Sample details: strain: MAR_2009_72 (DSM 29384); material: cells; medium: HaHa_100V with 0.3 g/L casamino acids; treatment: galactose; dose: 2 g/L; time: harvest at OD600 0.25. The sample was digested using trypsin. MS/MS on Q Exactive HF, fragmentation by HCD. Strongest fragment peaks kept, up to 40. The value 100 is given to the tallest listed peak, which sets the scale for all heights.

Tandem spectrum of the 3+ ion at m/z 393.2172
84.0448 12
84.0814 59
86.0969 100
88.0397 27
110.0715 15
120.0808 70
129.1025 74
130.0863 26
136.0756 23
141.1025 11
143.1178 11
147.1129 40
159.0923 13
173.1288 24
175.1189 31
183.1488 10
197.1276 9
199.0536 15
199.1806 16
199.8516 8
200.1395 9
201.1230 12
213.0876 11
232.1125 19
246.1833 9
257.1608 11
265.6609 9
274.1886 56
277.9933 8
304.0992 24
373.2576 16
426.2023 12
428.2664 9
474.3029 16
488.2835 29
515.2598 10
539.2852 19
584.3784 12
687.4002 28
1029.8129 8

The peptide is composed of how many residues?
9 amino acid residues.

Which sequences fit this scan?
* KIWFDDVVR - 99%

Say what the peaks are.
  84.0814 imm(K-17)
  86.0969 imm(L/I)
  88.0397 imm(D)
  120.0808 imm(F)
  159.0923 imm(W)
  175.1189 y1
  257.1608 y2-17
  274.1886 y2
  373.2576 y3
  428.2664 b3
  488.2835 y4